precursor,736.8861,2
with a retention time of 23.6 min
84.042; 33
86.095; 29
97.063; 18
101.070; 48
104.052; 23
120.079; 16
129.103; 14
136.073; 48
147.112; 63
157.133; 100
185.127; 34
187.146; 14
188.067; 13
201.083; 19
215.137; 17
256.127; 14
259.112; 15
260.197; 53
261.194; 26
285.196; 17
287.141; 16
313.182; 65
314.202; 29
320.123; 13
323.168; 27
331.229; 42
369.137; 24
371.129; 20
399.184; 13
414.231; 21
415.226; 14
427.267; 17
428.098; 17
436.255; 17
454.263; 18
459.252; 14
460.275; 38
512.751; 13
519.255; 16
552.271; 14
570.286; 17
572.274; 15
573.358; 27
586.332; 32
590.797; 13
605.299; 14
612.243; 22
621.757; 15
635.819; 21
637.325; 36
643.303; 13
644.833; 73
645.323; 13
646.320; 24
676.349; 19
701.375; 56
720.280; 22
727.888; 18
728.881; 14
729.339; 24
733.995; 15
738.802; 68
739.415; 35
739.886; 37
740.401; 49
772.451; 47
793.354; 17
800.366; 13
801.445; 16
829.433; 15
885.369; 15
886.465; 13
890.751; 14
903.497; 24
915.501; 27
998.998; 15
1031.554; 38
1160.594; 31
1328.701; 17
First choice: ALQEQMAQLEALK
How sure: very high
Monoisotopic mass: 1471.7705 Da
Precursor mass error: -8.7 ppm
Cleavages seen: 11 of 12
Species: Pseudomonas putida
Precursor neutral mass: 1471.758 Da
Order not fixed by the main ion series: A7-Q8
Fragment annotation: a2 = 157.133, y11++ = 644.833, b3 = 313.182, y1 = 147.112, y12++ = 701.375, y2 = 260.197, Imm-Q = 101.070, y7 = 772.451, y3 = 331.229, y4 = 460.275, y9 = 1031.554, b2 = 185.127, y10 = 1160.594, y3-NH3 = 314.202, Imm-L/I = 86.095, y5 = 573.358, y8 = 903.497, Imm-M = 104.052, y11-H2O++ = 635.819, parent-H2O++ = 727.888, a3 = 285.196, b5 = 570.286, y1-H2O = 129.103, b5-H2O = 552.271, y8-NH3 = 886.465

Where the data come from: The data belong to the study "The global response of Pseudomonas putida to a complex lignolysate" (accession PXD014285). The sample derives from Pseudomonas putida KT2440. Conditions of this sample: strain: KT2440; material: cell pellet; time: 10 hours. Digestion protease: trypsin. Which instrument? 6550 iFunnel Q-TOF LC/MS.